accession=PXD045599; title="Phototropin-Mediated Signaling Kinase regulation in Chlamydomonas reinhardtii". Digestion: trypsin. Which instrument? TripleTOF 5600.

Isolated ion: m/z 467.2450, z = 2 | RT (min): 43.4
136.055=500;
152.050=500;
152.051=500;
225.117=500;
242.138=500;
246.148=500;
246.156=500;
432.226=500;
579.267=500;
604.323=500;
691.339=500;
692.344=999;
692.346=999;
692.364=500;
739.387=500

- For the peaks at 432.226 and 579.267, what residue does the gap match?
  The gap comes to 147.041. The residue that fits is methionine (M) with oxidation, residue mass 147.035.

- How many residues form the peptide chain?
  A total of 8 residues.

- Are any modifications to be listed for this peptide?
  Modified: yes (oxidation on M4).

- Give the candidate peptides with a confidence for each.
  IQIM[Oxidation]ADAR
Estimated probability: 99%

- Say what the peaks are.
  246.156 is y2; 432.226 is y4; 579.267 is y5; 692.344 is y6

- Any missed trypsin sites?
  Count: 0.

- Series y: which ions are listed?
  y2, y4, y5 and y6.

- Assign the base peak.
  At m/z 692.344 the ion is y6, which denotes the last 6 residues (IMADAR), charge 1+.